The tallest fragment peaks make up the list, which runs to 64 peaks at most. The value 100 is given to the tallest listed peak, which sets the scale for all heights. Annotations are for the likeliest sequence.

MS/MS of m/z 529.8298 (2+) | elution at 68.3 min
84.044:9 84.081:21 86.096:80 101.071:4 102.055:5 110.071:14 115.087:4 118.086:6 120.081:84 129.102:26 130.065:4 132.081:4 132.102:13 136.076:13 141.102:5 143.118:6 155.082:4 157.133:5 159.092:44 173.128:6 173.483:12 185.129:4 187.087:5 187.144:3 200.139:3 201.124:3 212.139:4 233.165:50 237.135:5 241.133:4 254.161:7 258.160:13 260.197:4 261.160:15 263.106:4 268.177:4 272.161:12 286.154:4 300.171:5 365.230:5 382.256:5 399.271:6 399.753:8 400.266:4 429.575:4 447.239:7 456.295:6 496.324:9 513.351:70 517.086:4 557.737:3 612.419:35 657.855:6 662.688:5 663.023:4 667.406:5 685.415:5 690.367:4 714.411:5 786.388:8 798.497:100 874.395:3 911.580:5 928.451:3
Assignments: {"798.497": "y6", "120.081": "imm. F", "86.096": "imm. L/I", "513.351": "y4", "233.165": "a2", "159.092": "imm. W", "612.419": "y5", "84.081": "imm. K-17", "261.160": "b2", "132.102": "y1", "258.160": "WV-28 internal", "496.324": "y4-17", "399.753": "y6^2+", "254.161": "PR internal", "447.239": "b3", "456.295": "y7^2+", "399.271": "y3-17", "911.580": "y7", "300.171": "LW internal", "382.256": "PRK internal", "286.154": "WV internal", "260.197": "y2"}
Top candidate: FLWVPRKL
Certainty: confident, 99%
Competing matches: nothing close
Molecular formula: C54H83N13O9; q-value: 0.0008; Protein's organism: Homo sapiens

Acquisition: Taxonomy: Homo sapiens. Experimental condition: run type: fraction series; strain: SK-N-MC expressing HLA-A*02:01; material: cells; health: Ewing sarcoma; treatment: interferon gamma; dose: 100 IU/mL; time: 24 h; extract: HLA class I peptides (bb7.2 immunoprecipitation); fraction: 10. Sample preparation did not include digestion with a protease. Recorded with HCD fragmentation (instrument: Orbitrap Fusion).